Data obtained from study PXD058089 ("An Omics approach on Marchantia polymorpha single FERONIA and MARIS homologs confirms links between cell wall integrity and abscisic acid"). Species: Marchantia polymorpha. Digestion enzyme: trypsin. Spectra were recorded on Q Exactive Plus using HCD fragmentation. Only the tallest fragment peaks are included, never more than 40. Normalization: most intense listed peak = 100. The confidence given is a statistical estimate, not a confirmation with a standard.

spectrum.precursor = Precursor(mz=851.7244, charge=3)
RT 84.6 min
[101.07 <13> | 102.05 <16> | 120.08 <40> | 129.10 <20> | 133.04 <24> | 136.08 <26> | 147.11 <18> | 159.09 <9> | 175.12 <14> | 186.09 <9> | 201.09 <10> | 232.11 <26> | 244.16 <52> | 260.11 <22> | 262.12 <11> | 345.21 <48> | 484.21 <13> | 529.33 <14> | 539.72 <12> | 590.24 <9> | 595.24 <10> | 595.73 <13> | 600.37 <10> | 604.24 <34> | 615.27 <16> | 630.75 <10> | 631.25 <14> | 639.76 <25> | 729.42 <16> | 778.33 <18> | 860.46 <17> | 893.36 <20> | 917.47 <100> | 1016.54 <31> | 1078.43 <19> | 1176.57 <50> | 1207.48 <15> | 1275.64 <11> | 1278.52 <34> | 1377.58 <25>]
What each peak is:
m/z 147.11: y1
m/z 244.16: y2
m/z 345.21: y3
m/z 529.33: y5
m/z 600.37: y6
m/z 729.42: y7
m/z 860.46: y8
m/z 917.47: y9
m/z 1016.54: y10
m/z 1176.57: y11
m/z 1275.64: y12
m/z 615.27: b5
m/z 778.33: b6
m/z 893.36: b7
m/z 1078.43: b9
m/z 539.72: b9^2
m/z 1207.48: b10
m/z 604.24: b10^2
m/z 1278.52: b11
m/z 639.76: b11^2
m/z 1377.58: b12
m/z 129.10: y1-H2O
m/z 595.24: b10-H2O^2
m/z 595.73: b10-NH3^2
m/z 630.75: b11-H2O^2
m/z 631.25: b11-NH3^2
m/z 186.09: internal GQ
m/z 201.09: internal EA
m/z 232.11: internal VC[Carbamidomethyl]-CO
m/z 260.11: internal VC[Carbamidomethyl]
m/z 101.07: Q immonium
m/z 102.05: E immonium
m/z 120.08: F immonium
m/z 133.04: C(cam) immonium
m/z 136.08: Y immonium
Match: GFC[Carbamidomethyl]HLYDGQEAVC[Carbamidomethyl]VGMEAALTPK, high
Mods: carbamidomethylation on C3 and carbamidomethylation on C13
Precursor error: +0.6 ppm
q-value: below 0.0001
Source protein: Pyruvate dehydrogenase E1 component subunit alpha (AXG93_2556s1140, A0A176VEE8)
Residues: 99-121
Protein's organism: Marchantia polymorpha
Neutral mass: 2552.151 Da